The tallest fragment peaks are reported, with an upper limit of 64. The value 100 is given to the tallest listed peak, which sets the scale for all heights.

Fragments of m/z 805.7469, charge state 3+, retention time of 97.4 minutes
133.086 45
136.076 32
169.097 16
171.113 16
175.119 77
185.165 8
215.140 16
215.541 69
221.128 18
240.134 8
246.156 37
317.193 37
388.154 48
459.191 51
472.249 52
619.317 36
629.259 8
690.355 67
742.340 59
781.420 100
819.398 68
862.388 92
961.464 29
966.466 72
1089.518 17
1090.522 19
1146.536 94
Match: VGEREPIPTVEELFEAFPEAR
Confidence: very likely, 90%
PTMs: none | Formula: C109H167N27O35 | Precursor error: +2.9 ppm | Matched intensity: 43% | Bonds covered: 8 of 20 | Precursor neutral mass: 2414.219 Da | Stretches of unproven order: V1-I7, P8-L13, P18-E19
Fragment ions: 781.420 = b7, 175.119 = y1, 966.466 = y8, 819.398 = y7, 690.355 = y6, 472.249 = y4, 246.156 = y2, 619.317 = y5

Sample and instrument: The sample: organism: Homo sapiens (ancient); material: dental calculus; extract: demineralized, SP3 protein extraction. Enzymatic digestion was performed using trypsin. Tandem mass spectra were obtained on Q Exactive.